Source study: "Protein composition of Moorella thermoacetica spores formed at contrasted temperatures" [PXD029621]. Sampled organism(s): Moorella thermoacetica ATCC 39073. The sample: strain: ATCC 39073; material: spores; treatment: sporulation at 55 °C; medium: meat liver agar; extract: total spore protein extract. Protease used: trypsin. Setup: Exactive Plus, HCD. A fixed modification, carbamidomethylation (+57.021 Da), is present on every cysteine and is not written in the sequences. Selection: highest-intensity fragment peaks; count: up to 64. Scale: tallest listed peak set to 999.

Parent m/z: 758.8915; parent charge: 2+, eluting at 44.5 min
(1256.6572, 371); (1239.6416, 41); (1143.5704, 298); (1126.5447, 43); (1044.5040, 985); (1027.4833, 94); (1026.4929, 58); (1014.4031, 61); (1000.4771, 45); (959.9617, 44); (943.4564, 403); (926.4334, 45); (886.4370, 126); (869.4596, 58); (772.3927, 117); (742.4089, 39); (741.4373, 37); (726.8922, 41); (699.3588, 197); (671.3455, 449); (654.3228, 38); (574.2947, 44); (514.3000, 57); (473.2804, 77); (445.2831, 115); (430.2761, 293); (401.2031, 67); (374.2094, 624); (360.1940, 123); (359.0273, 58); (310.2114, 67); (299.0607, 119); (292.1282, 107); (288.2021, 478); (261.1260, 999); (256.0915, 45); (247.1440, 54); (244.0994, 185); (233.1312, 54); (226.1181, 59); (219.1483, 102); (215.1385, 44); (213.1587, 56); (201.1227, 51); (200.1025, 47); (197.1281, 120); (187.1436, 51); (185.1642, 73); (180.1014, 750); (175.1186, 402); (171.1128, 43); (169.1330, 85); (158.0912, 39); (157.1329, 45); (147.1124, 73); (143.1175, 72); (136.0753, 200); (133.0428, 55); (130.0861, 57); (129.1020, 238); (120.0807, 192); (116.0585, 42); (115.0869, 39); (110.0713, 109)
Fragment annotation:
y1	175.1186
y2	288.2021
y5	574.2947
y6	671.3455
y7	772.3927
y8	886.4370
y9	943.4564
y10	1044.5040
y11	1143.5704
y12	1256.6572
b2	261.1260
b3	374.2094
b4	473.2804
y1-NH3	158.0912
y6-NH3	654.3228
y9-NH3	926.4334
y10-H2O	1026.4929
y10-NH3	1027.4833
y11-NH3	1126.5447
b2-CH4SO	197.1281
b3-CH4SO	310.2114
a2	233.1312
a4	445.2831
parent-CH4SO++	726.8922
internal-LV-CO	185.1642
internal-VT	201.1227
internal-LV	213.1587
internal-M[Oxidation]LV	360.1940
Proposed sequence: LM[Oxidation]LVTGNTPGNDLR
Est. probability: 0.99
Molecular formula: C63H109N19O22S; Calculated monoisotopic mass: 1515.7715 Da; Precursor mass error: -2.0 ppm; Backbone bonds with an ion: 10 of 13; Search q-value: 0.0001